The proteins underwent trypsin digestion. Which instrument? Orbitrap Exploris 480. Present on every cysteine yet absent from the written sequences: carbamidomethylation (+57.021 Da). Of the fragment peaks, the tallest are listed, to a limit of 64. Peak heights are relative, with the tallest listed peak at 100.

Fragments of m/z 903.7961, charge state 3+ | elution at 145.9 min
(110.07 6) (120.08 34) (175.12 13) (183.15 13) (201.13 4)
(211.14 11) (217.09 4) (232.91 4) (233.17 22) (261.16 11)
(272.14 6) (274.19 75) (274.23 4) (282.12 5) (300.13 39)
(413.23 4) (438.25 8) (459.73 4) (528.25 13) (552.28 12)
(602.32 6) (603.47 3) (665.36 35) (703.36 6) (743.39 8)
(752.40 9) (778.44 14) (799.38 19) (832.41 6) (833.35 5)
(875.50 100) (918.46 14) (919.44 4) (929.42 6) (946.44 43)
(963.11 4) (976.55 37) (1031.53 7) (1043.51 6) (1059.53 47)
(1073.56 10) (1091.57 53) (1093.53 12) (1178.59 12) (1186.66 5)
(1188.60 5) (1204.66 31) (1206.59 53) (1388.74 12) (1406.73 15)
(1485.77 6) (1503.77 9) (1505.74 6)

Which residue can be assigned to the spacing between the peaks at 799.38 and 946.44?
gap=147.06; residue=phenylalanine (F); residue mass=147.07

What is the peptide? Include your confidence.
IFNEGTHFIFPW[+15.9949]LDTPIIYDVR, probable

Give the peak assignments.
* 110.07 = imm. H
* 120.08 = imm. F
* 175.12 = y1
* 183.15 = internal PI-CO
* 211.14 = internal PI
* 233.17 = a2
* 261.16 = b2
* 272.14 = internal PW[+15.9949]-CO
* 274.19 = y2
* 300.13 = internal PW[+15.9949]
* 438.25 = y7++
* 528.25 = internal PW[+15.9949]LD
* 552.28 = y4
* 602.32 = internal PIIYD
* 665.36 = y5
* 743.39 = y12-H2O++
* 752.40 = y12++
* 778.44 = y6
* 799.38 = b7
* 875.50 = y7
* 929.42 = b8-NH3
* 946.44 = b8
* 976.55 = y8
* 1031.53 = a9
* 1059.53 = b9
* 1073.56 = y9-H2O
* 1091.57 = y9
* 1186.66 = y10-H2O
* 1188.60 = b10-H2O
* 1204.66 = y10
* 1206.59 = b10
* 1388.74 = y11-H2O
* 1406.73 = y11
* 1485.77 = y12-H2O
* 1503.77 = y12
* 1505.74 = b12

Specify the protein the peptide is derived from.
Prohibitin-2 (PHB2, P50085), residues 80 to 101.

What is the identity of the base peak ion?
At m/z 875.50 the ion is y7, which denotes the last 7 residues (PIIYDVR), charge 1+.

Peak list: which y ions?
y1, y2, y4, y5, y6, y7, y8, y9, y10, y11 and y12.

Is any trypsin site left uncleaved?
It has none.